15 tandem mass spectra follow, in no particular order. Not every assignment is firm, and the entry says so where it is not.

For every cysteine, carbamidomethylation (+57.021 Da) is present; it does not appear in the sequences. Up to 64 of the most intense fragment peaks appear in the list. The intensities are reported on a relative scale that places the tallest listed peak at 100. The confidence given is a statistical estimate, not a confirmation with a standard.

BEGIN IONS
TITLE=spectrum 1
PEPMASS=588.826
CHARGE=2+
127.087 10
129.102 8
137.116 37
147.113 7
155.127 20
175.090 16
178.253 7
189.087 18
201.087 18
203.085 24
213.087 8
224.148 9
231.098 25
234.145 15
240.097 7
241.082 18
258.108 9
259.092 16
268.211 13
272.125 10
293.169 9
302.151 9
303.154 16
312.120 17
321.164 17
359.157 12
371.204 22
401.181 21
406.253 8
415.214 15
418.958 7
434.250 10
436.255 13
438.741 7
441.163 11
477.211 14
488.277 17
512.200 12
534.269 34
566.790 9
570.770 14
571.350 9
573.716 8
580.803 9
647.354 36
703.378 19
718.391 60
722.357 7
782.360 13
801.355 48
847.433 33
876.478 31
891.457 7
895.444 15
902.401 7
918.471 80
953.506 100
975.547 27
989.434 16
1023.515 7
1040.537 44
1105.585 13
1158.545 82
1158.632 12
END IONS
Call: K[+8.0142]SPSDTEGLVK[+8.0142] (speculative, 35%); alternatively another sequence or form (fair, 65%)
Fragment matches: 155.13 -> y1, 953.51 -> y9, 1040.54 -> y10, 224.15 -> b2, 137.12 -> y1-H2O, 1023.52 -> y10-NH3

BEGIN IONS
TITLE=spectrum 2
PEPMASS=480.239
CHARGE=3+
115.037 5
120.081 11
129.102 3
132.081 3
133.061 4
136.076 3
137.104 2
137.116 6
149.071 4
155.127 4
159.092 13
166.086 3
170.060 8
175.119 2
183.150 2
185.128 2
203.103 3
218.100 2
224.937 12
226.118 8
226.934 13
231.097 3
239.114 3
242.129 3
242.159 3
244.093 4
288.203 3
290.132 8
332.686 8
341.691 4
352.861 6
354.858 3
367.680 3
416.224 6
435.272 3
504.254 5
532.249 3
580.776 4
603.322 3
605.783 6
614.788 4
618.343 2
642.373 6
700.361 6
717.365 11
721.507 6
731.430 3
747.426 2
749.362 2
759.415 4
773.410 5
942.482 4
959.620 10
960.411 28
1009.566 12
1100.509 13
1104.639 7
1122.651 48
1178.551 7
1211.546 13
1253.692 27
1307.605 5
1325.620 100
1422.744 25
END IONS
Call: LPQTSDDEK[+8.0142]K[+8.0142]DF (tentative, 40%); alternatively another sequence or form (tentative, 60%)
Fragment matches: 166.09 -> y1, 341.69 -> y5++, 1100.51 -> y9, 614.79 -> y10++, 1325.62 -> y11, 332.69 -> y5-H2O++, 1211.55 -> y10-NH3, 605.78 -> y10-H2O++, 1307.61 -> y11-H2O, 183.15 -> a2, 120.08 -> Imm-F

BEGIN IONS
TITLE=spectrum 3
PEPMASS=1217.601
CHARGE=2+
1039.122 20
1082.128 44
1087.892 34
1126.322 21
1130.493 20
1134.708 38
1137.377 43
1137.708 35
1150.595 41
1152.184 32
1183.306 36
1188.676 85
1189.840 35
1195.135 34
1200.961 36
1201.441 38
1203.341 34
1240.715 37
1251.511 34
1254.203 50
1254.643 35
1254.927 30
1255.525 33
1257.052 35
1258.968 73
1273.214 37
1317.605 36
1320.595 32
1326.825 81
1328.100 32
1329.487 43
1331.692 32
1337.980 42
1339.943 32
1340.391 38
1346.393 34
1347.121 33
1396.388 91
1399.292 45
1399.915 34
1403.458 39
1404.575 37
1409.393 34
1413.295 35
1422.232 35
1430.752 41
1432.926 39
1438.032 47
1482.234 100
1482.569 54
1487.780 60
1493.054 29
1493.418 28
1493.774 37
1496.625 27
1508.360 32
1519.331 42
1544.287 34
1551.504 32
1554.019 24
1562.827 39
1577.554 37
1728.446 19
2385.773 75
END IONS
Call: NWQHK[+8.0142]NM[+15.9949]K[+8.0142]SMNFDNPVYLK[+8.0142] (speculative, 25%); alternatively NWQHK[+8.0142]NMK[+8.0142]SM[+15.9949]NFDNPVYLK[+8.0142] (speculative, 5%); alternatively another sequence or form (fair, 70%)
Fragment matches for the leading candidate: 1317.61 -> b10

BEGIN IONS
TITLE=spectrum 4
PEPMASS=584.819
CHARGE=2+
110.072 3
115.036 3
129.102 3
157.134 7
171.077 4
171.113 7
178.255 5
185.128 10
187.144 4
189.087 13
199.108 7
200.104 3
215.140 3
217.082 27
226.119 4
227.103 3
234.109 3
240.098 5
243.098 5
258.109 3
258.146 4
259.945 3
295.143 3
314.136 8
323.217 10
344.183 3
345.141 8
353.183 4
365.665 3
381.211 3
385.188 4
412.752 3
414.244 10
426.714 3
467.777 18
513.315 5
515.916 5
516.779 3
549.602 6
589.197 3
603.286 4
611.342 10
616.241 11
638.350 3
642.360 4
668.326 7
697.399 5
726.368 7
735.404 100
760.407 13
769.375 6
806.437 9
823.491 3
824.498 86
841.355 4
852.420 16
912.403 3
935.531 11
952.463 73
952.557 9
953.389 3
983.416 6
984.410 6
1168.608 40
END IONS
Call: SEQPTLVTASK[+8.0142] (tentative, 40%); alternatively another sequence or form (tentative, 60%)
Fragment matches: 414.24 -> y4, 513.32 -> y5, 824.50 -> y8, 412.75 -> y8++, 952.56 -> y9, 217.08 -> b2, 345.14 -> b3, 935.53 -> y9-NH3, 467.78 -> y9-H2O++, 189.09 -> a2

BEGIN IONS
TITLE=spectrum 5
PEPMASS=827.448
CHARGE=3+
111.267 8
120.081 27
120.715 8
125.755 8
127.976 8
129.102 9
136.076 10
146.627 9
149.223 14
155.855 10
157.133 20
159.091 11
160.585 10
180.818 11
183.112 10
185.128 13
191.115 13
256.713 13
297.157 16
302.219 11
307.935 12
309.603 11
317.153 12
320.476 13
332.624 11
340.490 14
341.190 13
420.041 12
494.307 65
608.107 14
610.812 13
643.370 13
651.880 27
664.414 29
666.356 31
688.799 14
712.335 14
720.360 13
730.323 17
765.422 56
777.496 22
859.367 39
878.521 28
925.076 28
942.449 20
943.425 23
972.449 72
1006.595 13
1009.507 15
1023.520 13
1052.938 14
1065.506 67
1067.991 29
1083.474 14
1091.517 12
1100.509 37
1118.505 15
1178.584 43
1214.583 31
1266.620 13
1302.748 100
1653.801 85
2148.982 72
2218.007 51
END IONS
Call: VHPAEPFTGELPAQQTLPILGEK[+8.0142] (good, 90%)
Residues whose order the peaks leave open: V1-E10, P12-Q14, Q15-T16, P18-L20, G21-K23
Fragment matches: 341.19 -> y3, 664.41 -> y6, 777.50 -> y7, 1006.60 -> y9, 1302.75 -> y12, 651.88 -> y12++, 1065.51 -> b10, 1178.58 -> b11, 643.37 -> y12-NH3++, 297.16 -> int(PAQ), 120.08 -> Imm-F

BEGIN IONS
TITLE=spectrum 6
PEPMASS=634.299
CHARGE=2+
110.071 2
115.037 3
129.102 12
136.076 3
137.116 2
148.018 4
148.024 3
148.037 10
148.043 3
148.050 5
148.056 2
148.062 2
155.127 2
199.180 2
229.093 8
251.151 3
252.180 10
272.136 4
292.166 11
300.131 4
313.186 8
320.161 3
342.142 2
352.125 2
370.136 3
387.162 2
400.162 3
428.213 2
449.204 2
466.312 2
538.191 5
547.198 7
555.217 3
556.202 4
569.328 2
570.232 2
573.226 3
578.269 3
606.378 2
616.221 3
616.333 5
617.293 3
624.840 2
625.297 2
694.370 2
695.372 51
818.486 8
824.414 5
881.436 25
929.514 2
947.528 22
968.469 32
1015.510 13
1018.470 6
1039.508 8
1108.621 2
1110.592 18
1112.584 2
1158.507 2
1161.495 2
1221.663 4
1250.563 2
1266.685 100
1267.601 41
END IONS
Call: GGNASGEPGLDQR[+10.0083] (firm, 99%)
Residues whose order the peaks leave open: G1-N3, P8-L10, Q12-R13
Fragment matches: 313.19 -> y2, 428.21 -> y3, 695.37 -> y6, 824.41 -> y7, 881.44 -> y8, 968.47 -> y9, 1039.51 -> y10, 229.09 -> b3, 300.13 -> b4, 387.16 -> b5, 573.23 -> b7, 370.14 -> b5-NH3, 555.22 -> b7-H2O, 556.20 -> b7-NH3, 272.14 -> a4, 625.30 -> precursor-H2O++

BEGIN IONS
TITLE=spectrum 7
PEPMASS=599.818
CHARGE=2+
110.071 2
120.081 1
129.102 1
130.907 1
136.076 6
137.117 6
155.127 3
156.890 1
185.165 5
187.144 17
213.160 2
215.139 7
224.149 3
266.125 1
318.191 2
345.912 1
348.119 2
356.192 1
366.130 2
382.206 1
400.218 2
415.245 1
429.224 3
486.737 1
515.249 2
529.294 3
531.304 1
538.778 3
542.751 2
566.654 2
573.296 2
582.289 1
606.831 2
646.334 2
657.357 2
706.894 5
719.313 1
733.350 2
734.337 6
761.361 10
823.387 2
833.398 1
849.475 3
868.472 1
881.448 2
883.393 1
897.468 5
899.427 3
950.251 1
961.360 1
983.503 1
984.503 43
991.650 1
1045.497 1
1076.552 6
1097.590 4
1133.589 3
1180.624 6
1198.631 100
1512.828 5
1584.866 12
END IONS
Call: TLSK[+8.0142]DDVNYK[+8.0142] (firm, 99%)
Residues whose order the peaks leave open: V7-N8
Fragment matches: 155.13 -> y1, 318.19 -> y2, 531.30 -> y4, 646.33 -> y5, 761.36 -> y6, 897.47 -> y7, 984.50 -> y8, 1097.59 -> y9, 215.14 -> b2, 881.45 -> b8, 137.12 -> y1-H2O, 187.14 -> a2, 1198.63 -> precursor, 136.08 -> Imm-Y

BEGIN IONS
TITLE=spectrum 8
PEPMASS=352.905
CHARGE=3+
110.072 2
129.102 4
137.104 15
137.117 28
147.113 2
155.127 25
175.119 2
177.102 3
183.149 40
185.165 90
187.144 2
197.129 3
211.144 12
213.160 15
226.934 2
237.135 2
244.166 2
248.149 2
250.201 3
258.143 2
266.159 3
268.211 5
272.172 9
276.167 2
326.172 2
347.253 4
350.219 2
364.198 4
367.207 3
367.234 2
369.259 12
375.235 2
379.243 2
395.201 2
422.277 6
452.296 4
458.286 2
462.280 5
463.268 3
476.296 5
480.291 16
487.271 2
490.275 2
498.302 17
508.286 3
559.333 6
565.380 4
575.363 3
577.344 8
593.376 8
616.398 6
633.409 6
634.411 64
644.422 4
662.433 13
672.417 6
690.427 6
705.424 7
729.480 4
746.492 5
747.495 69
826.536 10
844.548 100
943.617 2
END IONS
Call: LVPLK[+8.0142]ETIK[+8.0142] (firm, 99%)
Residues whose order the peaks leave open: none
Fragment matches: 155.13 -> y1, 268.21 -> y2, 369.26 -> y3, 498.30 -> y4, 634.41 -> y5, 747.50 -> y6, 844.55 -> y7, 943.62 -> y8, 213.16 -> b2, 137.12 -> y1-H2O, 250.20 -> y2-H2O, 480.29 -> y4-H2O, 616.40 -> y5-H2O, 729.48 -> y6-H2O, 826.54 -> y7-H2O, 185.17 -> a2, 183.15 -> int(PL-CO), 197.13 -> int(VP), 211.14 -> int(PL), 248.15 -> int(K[+8.0142]E-H2O), 266.16 -> int(K[+8.0142]E), 347.25 -> int(PLK[+8.0142]), 367.21 -> int(K[+8.0142]ET), 379.24 -> int(LK[+8.0142]E), 476.30 -> int(PLK[+8.0142]E), 577.34 -> int(PLK[+8.0142]ET), 690.43 -> int(PLK[+8.0142]ETI)

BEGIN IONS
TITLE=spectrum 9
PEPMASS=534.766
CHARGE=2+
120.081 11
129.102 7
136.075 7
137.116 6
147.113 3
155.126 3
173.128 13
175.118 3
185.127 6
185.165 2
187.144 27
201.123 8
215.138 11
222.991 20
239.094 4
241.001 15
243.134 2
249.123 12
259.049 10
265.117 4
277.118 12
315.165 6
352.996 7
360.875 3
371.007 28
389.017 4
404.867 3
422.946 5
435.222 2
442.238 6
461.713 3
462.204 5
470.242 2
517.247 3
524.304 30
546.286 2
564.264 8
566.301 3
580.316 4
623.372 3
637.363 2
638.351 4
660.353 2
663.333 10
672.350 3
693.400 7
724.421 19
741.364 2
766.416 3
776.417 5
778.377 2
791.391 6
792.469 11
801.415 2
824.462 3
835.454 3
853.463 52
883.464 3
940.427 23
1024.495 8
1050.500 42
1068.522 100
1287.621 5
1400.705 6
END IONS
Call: EYIVEYSR[+10.0083] (good, 90%)
Residues whose order the peaks leave open: Y6-S7
Fragment matches: 185.13 -> y1, 435.22 -> y3, 564.26 -> y4, 663.33 -> y5, 776.42 -> y6, 470.24 -> y7++, 265.12 -> a2, 1068.52 -> precursor, 136.08 -> Imm-Y

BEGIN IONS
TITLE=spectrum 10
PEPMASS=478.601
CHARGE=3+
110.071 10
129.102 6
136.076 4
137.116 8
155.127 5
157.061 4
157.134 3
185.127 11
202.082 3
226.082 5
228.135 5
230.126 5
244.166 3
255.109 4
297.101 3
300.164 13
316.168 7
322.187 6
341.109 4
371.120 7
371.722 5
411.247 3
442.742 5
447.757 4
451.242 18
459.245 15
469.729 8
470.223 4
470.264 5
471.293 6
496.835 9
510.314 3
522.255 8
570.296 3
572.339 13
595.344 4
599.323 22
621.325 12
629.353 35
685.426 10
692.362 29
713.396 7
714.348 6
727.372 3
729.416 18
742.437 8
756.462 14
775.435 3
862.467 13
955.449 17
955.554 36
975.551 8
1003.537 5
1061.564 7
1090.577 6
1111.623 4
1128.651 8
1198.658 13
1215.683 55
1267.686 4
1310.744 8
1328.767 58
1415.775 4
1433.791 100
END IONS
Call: R[+10.0083]PEEVALGLHHR[+10.0083] (firm, 99%)
Residues whose order the peaks leave open: P2-E4
Fragment matches: 185.13 -> y1, 322.19 -> y2, 459.25 -> y3, 230.13 -> y3++, 629.35 -> y5, 742.44 -> y6, 371.72 -> y6++, 1267.69 -> y11, 522.26 -> b4, 621.33 -> b5, 692.36 -> b6, 862.47 -> b8, 975.55 -> b9, 1433.79 -> precursor, 110.07 -> Imm-H

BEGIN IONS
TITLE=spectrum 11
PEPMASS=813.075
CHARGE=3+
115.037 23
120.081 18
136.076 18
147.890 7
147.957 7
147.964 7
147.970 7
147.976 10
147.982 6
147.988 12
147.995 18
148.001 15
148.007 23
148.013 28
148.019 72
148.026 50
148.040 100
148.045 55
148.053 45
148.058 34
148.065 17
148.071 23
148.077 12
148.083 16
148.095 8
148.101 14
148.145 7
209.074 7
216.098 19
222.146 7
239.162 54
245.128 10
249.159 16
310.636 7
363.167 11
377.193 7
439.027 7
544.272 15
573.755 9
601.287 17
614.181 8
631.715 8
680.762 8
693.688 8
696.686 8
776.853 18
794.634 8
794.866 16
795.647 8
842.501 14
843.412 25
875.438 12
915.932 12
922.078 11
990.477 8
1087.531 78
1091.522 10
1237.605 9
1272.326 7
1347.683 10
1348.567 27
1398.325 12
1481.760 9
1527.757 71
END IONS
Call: TNFIEADK[+8.0142]YFLPFELACQSK[+8.0142] (good, 90%)
Residues whose order the peaks leave open: T1-N2, I4-Y9, E14-L15, A16-K20
Fragment matches: 601.29 -> y5, 843.41 -> y7, 990.48 -> y8, 1087.53 -> y9, 544.27 -> y9++, 1347.68 -> y11, 216.10 -> b2, 363.17 -> b3, 1237.61 -> b10, 120.08 -> Imm-F, 136.08 -> Imm-Y

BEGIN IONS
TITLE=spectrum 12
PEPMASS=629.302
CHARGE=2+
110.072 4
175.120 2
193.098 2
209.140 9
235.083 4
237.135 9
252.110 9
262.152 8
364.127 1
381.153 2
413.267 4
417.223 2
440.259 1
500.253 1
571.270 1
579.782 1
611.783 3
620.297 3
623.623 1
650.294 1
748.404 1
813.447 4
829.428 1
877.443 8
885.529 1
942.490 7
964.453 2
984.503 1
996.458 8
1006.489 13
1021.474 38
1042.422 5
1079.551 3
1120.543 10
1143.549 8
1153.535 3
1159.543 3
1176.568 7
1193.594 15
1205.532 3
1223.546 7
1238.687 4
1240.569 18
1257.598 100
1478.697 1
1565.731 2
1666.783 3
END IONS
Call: HVGSNLCLDSR (good, 85%); alternatively another sequence or form (speculative, 15%)
Residues whose order the peaks leave open: S4-L6, C7-D9
Fragment matches: 175.12 -> y1, 262.15 -> y2, 650.29 -> y5, 964.45 -> y8, 1021.47 -> y9, 1120.54 -> y10, 237.14 -> b2, 996.46 -> b9, 209.14 -> a2, 620.30 -> precursor-H2O++, 1257.60 -> precursor, 110.07 -> Imm-H

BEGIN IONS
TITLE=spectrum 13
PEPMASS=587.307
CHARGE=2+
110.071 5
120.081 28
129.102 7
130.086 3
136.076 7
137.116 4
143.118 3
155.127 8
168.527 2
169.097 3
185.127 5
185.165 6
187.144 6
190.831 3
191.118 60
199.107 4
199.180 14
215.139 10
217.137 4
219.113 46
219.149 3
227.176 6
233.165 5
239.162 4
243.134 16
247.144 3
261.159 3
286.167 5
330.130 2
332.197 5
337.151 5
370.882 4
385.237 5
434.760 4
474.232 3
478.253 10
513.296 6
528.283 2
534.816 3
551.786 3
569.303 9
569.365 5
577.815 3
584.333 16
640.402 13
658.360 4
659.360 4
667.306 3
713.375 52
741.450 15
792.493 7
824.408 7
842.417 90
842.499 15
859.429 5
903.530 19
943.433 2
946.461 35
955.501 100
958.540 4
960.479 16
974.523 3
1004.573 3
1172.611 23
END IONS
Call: AFLEEAQVMK[+8.0142] (firm, 99%)
Residues whose order the peaks leave open: none
Fragment matches: 155.13 -> y1, 286.17 -> y2, 385.24 -> y3, 513.30 -> y4, 584.33 -> y5, 713.38 -> y6, 842.42 -> y7, 955.50 -> y8, 478.25 -> y8++, 551.79 -> y9++, 219.11 -> b2, 332.20 -> b3, 137.12 -> y1-H2O, 824.41 -> y7-H2O, 191.12 -> a2, 215.14 -> int(LE-CO), 233.17 -> int(FL-CO), 243.13 -> int(LE), 261.16 -> int(FL), 330.13 -> int(EEA), 120.08 -> Imm-F

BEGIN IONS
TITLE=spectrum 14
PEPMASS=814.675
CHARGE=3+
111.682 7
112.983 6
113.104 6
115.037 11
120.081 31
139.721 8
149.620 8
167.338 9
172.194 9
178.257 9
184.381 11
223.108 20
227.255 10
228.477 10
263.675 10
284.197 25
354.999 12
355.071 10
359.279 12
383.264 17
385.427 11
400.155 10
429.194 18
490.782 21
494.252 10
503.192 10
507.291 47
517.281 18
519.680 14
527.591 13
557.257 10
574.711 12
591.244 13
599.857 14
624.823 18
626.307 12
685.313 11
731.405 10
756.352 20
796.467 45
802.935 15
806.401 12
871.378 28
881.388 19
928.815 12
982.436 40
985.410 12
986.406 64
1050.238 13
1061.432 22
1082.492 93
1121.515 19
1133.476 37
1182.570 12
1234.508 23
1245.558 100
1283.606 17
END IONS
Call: SYNQEHSQSFTFDDAQQEDR[+10.0083] (good, 90%)
Residues whose order the peaks leave open: S1-S9, E18-R20
Fragment matches: 429.19 -> y3, 557.26 -> y4, 685.31 -> y5, 756.35 -> y6, 871.38 -> y7, 986.41 -> y8, 1133.48 -> y9, 1234.51 -> y10, 1061.43 -> b9, 223.11 -> a2, 120.08 -> Imm-F

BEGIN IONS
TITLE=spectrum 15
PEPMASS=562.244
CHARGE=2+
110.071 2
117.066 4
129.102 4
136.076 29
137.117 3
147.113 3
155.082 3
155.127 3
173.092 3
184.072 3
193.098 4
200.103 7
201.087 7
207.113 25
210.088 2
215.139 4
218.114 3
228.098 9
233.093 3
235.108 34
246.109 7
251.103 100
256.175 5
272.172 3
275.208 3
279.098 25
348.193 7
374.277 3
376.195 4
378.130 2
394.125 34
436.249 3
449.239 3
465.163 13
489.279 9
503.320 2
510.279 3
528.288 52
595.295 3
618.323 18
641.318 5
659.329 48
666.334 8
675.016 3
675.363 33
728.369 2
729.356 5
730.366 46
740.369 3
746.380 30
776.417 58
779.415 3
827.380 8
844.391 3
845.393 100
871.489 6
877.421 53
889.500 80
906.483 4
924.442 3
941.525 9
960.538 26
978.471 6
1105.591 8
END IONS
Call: DYDAMGSQTK[+8.0142] (firm, 99%)
Residues whose order the peaks leave open: D1-Y2, G6-Q8
Fragment matches: 155.13 -> y1, 256.18 -> y2, 528.29 -> y5, 659.33 -> y6, 730.37 -> y7, 845.39 -> y8, 279.10 -> b2, 394.13 -> b3, 465.16 -> b4, 137.12 -> y1-H2O, 510.28 -> y5-H2O, 641.32 -> y6-H2O, 827.38 -> y8-H2O, 251.10 -> a2, 136.08 -> Imm-Y

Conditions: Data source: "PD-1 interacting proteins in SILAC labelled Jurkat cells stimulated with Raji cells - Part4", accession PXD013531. Derived from Homo sapiens. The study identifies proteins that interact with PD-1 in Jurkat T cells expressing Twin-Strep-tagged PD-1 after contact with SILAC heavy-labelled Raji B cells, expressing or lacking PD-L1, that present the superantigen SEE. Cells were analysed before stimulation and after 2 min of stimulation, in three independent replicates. Peptides were produced with trypsin as the protease. MS used: Orbitrap Fusion Lumos. Peaks come from MaxQuant's processed lists, in which most multiply charged fragments are given as 1+.